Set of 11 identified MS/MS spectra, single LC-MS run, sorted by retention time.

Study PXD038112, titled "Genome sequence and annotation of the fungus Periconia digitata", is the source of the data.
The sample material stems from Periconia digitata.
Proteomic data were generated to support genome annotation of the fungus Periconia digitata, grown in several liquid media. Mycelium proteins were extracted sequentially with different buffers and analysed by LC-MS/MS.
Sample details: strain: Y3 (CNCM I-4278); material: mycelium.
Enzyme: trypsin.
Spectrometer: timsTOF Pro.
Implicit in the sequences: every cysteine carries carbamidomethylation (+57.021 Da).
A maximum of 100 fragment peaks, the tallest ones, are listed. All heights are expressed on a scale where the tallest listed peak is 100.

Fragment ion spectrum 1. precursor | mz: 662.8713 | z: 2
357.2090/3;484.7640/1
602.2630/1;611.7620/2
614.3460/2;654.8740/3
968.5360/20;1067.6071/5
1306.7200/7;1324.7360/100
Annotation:
* 357.2090 = b3
* 614.3460 = y6
* 968.5360 = y9
* 1067.6071 = y10
Possible sequences: {"EKVPEKPAVEAK": "90%"}
Molecular formula: C59H101N15O19
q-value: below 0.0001
From protein: Uncharacterized protein (PDIGIT_LOCUS9159, A0A9W4UI10)
Location: 249-260
Residues whose order the peaks leave open: E1-K2, P4-K6, P7-K12

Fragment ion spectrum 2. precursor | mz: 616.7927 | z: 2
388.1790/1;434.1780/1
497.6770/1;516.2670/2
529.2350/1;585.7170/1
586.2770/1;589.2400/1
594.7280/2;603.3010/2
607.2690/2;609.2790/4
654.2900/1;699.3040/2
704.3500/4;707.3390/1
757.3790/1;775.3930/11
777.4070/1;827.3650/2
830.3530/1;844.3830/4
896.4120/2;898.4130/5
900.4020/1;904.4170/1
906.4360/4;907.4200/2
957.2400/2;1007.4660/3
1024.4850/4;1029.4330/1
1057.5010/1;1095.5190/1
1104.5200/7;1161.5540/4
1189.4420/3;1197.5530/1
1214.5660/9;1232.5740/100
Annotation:
* 434.1780 = b4-NH3
* 827.3650 = b8
* 896.4120 = y9
* 898.4130 = b9
* 1007.4660 = y10-NH3
* 1024.4850 = y10
* 1095.5190 = y11
* 1232.5740 = precursor
Possible sequences: {"HAQNFTAGAMGK": "90%"}
Molecular formula: C52H81N17O16S
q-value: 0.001
From protein: Senescence domain-containing protein (PDIGIT_LOCUS12817, A0A9W4UPU6)
Location: 320-331
Residues whose order the peaks leave open: N4-G8, M10-K12

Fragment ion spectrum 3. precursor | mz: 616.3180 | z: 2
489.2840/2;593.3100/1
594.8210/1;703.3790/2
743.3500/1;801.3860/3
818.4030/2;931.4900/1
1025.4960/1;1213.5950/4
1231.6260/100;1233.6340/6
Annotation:
* 489.2840 = y4
* 703.3790 = y6
* 743.3500 = b7
* 818.4030 = y7
* 931.4900 = y8
* 1231.6260 = precursor
Possible sequences: {"TAQIDVDTGRR": "90%"}
Molecular formula: C49H86N18O19
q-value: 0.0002
From protein: Amino acid permease/ SLC12A domain-containing protein (PDIGIT_LOCUS15159, A0A9W4XSH6)
Location: 530-540
Residues whose order the peaks leave open: T1-Q3, V6-D7, T8-R11

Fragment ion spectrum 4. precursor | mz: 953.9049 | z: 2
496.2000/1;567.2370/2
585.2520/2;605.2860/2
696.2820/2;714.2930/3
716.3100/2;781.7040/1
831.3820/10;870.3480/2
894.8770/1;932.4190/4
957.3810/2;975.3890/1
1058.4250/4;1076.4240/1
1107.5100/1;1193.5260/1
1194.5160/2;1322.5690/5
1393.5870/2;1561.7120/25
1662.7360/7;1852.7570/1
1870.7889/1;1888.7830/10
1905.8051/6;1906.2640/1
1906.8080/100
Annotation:
* 496.2000 = b5-H2O
* 567.2370 = b6-H2O
* 585.2520 = b6
* 605.2860 = y6
* 696.2820 = b7-H2O
* 714.2930 = b7
* 716.3100 = y7-H2O
* 831.3820 = y8
* 870.3480 = b9-H2O
* 932.4190 = y9
* 957.3810 = b10-H2O
* 975.3890 = b10
* 1058.4250 = b11-H2O
* 1076.4240 = b11
* 1193.5260 = y12
* 1322.5690 = y13
* 1393.5870 = y14
* 1561.7120 = y16
* 1662.7360 = y17
* 1906.8080 = precursor
Possible sequences: {"EDTPAAESSSTPESANADK": "90%"}
Molecular formula: C75H119N21O37
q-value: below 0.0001
From protein: AMP-activated protein kinase glycogen-binding domain-containing protein (PDIGIT_LOCUS15635, A0A9W4USU9)
Location: 809-827
Residues whose order the peaks leave open: E1-D2, P4-A5, P12-E13, S14-K19

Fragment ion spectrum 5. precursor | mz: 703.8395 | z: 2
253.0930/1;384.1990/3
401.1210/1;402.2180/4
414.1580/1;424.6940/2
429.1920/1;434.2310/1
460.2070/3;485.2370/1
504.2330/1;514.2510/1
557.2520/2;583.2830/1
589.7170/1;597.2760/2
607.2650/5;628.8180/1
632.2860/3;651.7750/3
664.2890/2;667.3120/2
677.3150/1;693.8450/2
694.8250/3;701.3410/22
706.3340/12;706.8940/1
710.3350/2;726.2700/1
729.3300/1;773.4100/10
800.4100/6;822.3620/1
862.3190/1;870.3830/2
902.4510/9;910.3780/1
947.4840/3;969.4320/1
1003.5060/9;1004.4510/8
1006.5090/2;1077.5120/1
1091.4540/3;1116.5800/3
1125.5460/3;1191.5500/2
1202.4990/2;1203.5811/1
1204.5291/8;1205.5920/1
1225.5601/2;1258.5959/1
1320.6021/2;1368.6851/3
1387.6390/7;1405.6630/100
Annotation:
* 460.2070 = b4
* 607.2650 = b5
* 694.8250 = precursor-H2O++
* 701.3410 = y7
* 706.3340 = b6
* 800.4100 = y8
* 947.4840 = y9
* 1191.5500 = y11
Possible sequences: {"SKDEFVPSDPTGK": "90%"}
Molecular formula: C61H95N15O23
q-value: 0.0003
From protein: cysteine--tRNA ligase (PDIGIT_LOCUS7730, A0A9W4UED8)
Location: 65-77
Residues whose order the peaks leave open: S1-K2, D3-E4, P7-K13

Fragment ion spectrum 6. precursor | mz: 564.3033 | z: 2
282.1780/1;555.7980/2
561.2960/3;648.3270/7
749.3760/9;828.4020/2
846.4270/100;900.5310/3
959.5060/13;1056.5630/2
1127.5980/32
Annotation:
* 282.1780 = b3
* 561.2960 = y5
* 648.3270 = y6
* 749.3760 = y7
* 846.4270 = y8
* 959.5060 = y9
* 1056.5630 = y10
* 1127.5980 = precursor
Possible sequences: {"APIPTSSLADR": "99%"}
Molecular formula: C48H82N14O17
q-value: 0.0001
From protein: Proteasome subunit alpha type (PDIGIT_LOCUS14981, A0A9W4XX21)
Location: 105-115
Residues whose order the peaks leave open: S7-R11

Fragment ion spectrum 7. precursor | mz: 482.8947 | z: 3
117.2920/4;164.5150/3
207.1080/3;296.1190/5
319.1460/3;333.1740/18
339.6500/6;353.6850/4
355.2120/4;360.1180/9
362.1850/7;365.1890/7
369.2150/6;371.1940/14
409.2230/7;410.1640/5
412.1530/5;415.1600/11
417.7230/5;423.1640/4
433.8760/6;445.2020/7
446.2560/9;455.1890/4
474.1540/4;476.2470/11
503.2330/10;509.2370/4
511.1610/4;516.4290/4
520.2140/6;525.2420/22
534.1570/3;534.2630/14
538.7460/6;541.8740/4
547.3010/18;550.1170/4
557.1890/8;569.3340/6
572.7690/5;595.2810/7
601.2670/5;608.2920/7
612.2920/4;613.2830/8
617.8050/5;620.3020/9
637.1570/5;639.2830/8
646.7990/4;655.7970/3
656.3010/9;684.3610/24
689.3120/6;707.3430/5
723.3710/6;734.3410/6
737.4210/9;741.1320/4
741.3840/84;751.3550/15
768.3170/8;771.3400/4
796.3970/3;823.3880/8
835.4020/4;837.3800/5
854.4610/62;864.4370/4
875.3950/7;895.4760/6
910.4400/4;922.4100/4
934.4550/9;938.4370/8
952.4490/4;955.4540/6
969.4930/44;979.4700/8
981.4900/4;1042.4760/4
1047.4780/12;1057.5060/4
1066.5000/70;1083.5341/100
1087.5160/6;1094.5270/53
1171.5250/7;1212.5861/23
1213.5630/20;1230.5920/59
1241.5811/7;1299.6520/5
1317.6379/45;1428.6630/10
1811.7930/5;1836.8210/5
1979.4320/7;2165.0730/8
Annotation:
* 333.1740 = y3
* 362.1850 = y7-H2O++
* 371.1940 = y7++
* 446.2560 = y4
* 476.2470 = y9-H2O++
* 547.3010 = y5
* 684.3610 = y6
* 723.3710 = y7-H2O
* 741.3840 = y7
* 854.4610 = y8
* 952.4490 = y9-NH3
* 969.4930 = y9
* 1066.5000 = y10-NH3
* 1083.5341 = y10
* 1171.5250 = b11
* 1212.5861 = y11-H2O
* 1213.5630 = y11-NH3
* 1230.5920 = y11
* 1317.6379 = y12
Possible sequences: {"ESFNDLGHTIGEK": "99%"}
Molecular formula: C62H95N17O23
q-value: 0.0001
From protein: BAR domain-containing protein (PDIGIT_LOCUS10668, A0A9W4UKB9)
Location: 123-135
Residues whose order the peaks leave open: E12-K13

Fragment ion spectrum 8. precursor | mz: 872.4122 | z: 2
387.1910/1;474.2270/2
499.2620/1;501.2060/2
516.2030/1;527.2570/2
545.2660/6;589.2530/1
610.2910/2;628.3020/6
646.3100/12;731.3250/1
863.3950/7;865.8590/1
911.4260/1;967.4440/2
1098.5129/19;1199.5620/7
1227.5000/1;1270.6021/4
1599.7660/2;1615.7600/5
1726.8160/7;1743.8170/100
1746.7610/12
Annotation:
* 387.1910 = y3
* 474.2270 = b5
* 527.2570 = b6-H2O
* 545.2660 = b6
* 589.2530 = y5
* 628.3020 = b7-H2O
* 646.3100 = b7
* 731.3250 = y7
* 863.3950 = precursor-H2O++
* 1098.5129 = y12
* 1199.5620 = y13
* 1270.6021 = y14
* 1615.7600 = y17
* 1743.8170 = precursor
Possible sequences: {"AGPFTATPGGGVAASDPDR": "90%"}
Molecular formula: C74H114N22O27
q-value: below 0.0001
From protein: CsbD-like domain-containing protein (PDIGIT_LOCUS5867, A0A9W4UBF5)
Location: 69-87
Residues whose order the peaks leave open: A1-G2, P3-T5, P8-V12, S15-D16, P17-R19

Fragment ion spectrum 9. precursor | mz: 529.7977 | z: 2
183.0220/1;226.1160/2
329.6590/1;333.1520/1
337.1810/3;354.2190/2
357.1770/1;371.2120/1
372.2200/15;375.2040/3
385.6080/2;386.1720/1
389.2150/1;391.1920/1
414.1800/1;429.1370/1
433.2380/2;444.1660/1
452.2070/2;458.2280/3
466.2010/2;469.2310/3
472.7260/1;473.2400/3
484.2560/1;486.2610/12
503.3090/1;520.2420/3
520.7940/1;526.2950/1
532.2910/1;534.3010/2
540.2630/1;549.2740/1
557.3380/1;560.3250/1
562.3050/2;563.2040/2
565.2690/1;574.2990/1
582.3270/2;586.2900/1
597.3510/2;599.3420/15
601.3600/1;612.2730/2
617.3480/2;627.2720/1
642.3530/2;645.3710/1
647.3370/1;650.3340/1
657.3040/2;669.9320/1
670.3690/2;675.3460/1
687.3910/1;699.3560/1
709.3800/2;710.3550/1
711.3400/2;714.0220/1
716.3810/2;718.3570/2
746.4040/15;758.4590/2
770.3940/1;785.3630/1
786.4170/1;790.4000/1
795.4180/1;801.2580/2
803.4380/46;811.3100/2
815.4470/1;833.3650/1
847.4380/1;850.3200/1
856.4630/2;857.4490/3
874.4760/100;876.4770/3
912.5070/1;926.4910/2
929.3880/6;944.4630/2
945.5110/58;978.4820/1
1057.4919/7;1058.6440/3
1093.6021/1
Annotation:
* 226.1160 = int(PQ)
* 372.2200 = y3
* 375.2040 = int(FLN)
* 389.2150 = int(AGFL)
* 486.2610 = y4
* 520.7940 = precursor-H2O++
* 582.3270 = y5-NH3
* 599.3420 = y5
* 670.3690 = b7-NH3
* 687.3910 = b7
* 786.4170 = y7-NH3
* 803.4380 = y7
* 857.4490 = y8-NH3
* 874.4760 = y8
* 912.5070 = b9
* 945.5110 = y9
Possible sequences: {"IAAGFLNPQK": "99%"}
Molecular formula: C49H79N13O13
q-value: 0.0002
From protein: asparaginase (PDIGIT_LOCUS1742, A0A9W4U5G2)
Location: 331-340
Residues whose order the peaks leave open: G4-F5, P8-Q9

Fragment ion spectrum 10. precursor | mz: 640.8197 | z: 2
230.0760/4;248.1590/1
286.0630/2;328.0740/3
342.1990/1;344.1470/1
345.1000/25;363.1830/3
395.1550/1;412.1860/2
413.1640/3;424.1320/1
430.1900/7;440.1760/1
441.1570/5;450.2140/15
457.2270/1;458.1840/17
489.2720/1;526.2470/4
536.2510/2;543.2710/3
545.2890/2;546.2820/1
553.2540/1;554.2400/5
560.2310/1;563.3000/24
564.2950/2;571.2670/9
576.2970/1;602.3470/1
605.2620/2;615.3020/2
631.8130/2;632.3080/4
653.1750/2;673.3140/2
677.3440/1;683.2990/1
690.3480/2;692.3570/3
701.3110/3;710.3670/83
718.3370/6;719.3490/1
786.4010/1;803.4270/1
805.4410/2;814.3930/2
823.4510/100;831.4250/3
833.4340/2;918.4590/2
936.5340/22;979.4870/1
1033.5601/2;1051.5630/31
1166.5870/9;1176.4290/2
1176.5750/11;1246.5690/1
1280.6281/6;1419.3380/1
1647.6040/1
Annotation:
* 230.0760 = b2
* 248.1590 = y2
* 328.0740 = b3-NH3
* 342.1990 = int(DIL)
* 345.1000 = b3
* 363.1830 = y3
* 430.1900 = a4
* 440.1760 = b4-H2O
* 441.1570 = b4-NH3
* 450.2140 = y4
* 457.2270 = int(DDIL)
* 458.1840 = b4
* 543.2710 = a5
* 545.2890 = y5-H2O
* 553.2540 = b5-H2O
* 554.2400 = b5-NH3
* 563.3000 = y5
* 571.2670 = b5
* 631.8130 = precursor-H2O++
* 632.3080 = precursor-NH3++
* 692.3570 = y6-H2O
* 701.3110 = b6-NH3
* 710.3670 = y6
* 718.3370 = b6
* 803.4270 = a7
* 805.4410 = y7-H2O
* 814.3930 = b7-NH3
* 823.4510 = y7
* 831.4250 = b7
* 918.4590 = b8
* 936.5340 = y8
* 1033.5601 = y9-H2O
* 1051.5630 = y9
* 1166.5870 = y10
* 1280.6281 = precursor
Possible sequences: {"NDDILFLSDTK": "99%"}
Molecular formula: C56H89N13O21
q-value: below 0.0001
From protein: Thioredoxin peroxidase (PDIGIT_LOCUS1336, A0A9W4XE21)
Location: 104-114
Residues whose order the peaks leave open: T10-K11

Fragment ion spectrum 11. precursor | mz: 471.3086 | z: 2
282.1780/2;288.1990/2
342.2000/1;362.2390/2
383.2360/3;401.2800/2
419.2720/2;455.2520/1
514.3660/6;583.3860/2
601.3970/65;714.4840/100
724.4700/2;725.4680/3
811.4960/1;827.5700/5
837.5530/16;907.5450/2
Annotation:
* 288.1990 = y2
* 401.2800 = y3
* 514.3660 = y4
* 583.3860 = y5-H2O
* 601.3970 = y5
* 714.4840 = y6
* 827.5700 = y7
Possible sequences: {"NLISLLLR": "99%"}
Molecular formula: C43H80N12O11
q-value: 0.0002
From protein: Actin-related protein 2 (PDIGIT_LOCUS5439, A0A9W4UA15)
Location: 188-195
Residues whose order the peaks leave open: L7-R8